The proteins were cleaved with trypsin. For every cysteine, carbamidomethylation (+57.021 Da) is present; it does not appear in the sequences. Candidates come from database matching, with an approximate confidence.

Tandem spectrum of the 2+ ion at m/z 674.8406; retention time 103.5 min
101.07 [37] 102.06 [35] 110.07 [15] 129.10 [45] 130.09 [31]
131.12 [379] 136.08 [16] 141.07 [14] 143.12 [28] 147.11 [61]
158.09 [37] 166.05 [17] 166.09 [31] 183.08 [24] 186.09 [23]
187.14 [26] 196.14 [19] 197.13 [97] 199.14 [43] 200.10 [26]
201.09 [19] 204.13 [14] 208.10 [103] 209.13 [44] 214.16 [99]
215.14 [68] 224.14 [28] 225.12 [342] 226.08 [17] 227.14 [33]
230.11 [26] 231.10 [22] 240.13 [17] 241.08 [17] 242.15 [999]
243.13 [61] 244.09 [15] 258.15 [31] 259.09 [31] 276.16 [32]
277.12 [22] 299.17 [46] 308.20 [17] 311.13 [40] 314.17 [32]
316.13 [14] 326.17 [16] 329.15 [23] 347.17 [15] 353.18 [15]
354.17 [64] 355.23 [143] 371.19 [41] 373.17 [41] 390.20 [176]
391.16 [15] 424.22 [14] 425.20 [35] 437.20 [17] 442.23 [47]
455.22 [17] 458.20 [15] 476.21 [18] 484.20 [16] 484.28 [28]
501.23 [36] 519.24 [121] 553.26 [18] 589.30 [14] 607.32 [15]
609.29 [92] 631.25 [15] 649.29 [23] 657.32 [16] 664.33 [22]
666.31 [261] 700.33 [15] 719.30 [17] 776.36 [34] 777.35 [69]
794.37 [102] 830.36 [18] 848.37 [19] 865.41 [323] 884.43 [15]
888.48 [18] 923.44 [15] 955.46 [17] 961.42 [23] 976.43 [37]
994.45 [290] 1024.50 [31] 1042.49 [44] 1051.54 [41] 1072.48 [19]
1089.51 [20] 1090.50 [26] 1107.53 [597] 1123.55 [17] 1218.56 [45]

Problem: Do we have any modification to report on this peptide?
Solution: Modifications to report: none.

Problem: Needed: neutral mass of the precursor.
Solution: Neutral mass: 1347.667 Da; formula: (m/z − 1.00728) × 2.

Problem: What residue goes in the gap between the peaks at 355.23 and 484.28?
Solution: Gap: 129.05 | Match: glutamate (E) | Residue mass: 129.04

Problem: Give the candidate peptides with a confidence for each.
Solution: IQLEAQFENEK, probability 99%

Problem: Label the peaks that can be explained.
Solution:
147.11  y1
276.16  y2
390.20  y3
519.24  y4
666.31  y5
794.37  y6
865.41  y7
994.45  y8
1107.53  y9
242.15  b2
355.23  b3
484.28  b4
129.10  y1-18
130.09  y1-17
258.15  y2-18
373.17  y3-17
501.23  y4-18
649.29  y5-17
776.36  y6-18
777.35  y6-17
976.43  y8-18
1089.51  y9-18
1090.50  y9-17
1218.56  y10-17
609.29  y10-18(2+)
224.14  b2-18
225.12  b2-17
214.16  a2
183.08  int(EA-18)
200.10  int(AQ)
201.09  int(EA)
215.14  int(LE-28)
226.08  int(EN-18)
243.13  int(LE)
244.09  int(EN)
277.12  int(FE)
311.13  int(EAQ-18)
314.17  int(LEA)
329.15  int(EAQ)
347.17  int(AQF)
353.18  int(QLE-18)
371.19  int(QLE)
391.16  int(FEN)
442.23  int(QLEA)
476.21  int(EAQF)
101.07  Q immonium
102.06  E immonium

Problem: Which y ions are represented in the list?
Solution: y1, y2, y3, y4, y5, y6, y7, y8 and y9.

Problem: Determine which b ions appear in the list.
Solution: b2, b3 and b4.

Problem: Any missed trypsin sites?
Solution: None were missed.

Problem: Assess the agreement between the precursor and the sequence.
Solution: Using the theoretical m/z of 674.8408, one obtains an error of -0.3 ppm.